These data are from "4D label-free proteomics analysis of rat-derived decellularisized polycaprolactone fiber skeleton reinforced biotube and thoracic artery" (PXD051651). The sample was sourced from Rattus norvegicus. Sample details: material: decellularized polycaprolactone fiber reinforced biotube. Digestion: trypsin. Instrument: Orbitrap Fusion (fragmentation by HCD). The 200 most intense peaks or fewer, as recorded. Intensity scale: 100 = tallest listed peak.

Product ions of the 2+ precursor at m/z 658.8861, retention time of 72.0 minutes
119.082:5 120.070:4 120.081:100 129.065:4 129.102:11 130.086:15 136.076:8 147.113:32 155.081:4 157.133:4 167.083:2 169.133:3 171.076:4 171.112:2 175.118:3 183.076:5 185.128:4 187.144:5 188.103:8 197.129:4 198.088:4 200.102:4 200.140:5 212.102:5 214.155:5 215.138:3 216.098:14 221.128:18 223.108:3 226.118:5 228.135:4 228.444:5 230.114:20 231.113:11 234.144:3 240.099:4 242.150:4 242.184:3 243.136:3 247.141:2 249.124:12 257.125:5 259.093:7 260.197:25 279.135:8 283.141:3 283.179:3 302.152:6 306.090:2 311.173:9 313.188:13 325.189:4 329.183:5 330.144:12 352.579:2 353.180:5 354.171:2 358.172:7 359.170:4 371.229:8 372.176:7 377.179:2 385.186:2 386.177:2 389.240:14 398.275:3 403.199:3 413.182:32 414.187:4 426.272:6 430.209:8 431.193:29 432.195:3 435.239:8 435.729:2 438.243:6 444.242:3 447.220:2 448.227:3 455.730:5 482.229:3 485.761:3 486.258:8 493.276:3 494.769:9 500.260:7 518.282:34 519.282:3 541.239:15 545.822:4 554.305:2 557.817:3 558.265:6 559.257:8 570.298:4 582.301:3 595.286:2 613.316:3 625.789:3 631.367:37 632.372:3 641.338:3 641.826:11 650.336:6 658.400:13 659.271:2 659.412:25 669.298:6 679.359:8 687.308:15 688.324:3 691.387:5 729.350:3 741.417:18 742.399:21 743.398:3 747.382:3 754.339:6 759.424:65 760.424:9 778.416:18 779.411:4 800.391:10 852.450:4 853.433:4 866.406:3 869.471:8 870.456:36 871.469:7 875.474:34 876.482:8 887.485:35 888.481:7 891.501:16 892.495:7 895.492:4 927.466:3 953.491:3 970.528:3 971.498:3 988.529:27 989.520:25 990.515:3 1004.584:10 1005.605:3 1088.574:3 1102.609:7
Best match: LAQILSAC(cam)ILSK
Confidence: very likely
Alternatives: none in contention
PTMs: carbamidomethylation on C8 | Formula: C58H105N15O17S | Calculated mass: 1315.7534 Da | Mass error: +3.3 ppm | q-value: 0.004 | Protein: Protein-serine O-palmitoleoyltransferase porcupine (Porcn, A0A8I5Y6B0) | Position in protein: 368-379 | Protein's organism: Rattus norvegicus
Peak annotations:
  129.10 y1-H2O
  130.09 y1-NH3
  147.11 y1
  157.13 a2
  185.13 b2
  234.14 y2
  313.19 b3
  398.28 a4
  426.27 b4
  557.82 y10-H2O++
  691.39 y6
  778.42 y7
  891.50 y8
  970.53 b9
  1004.58 y9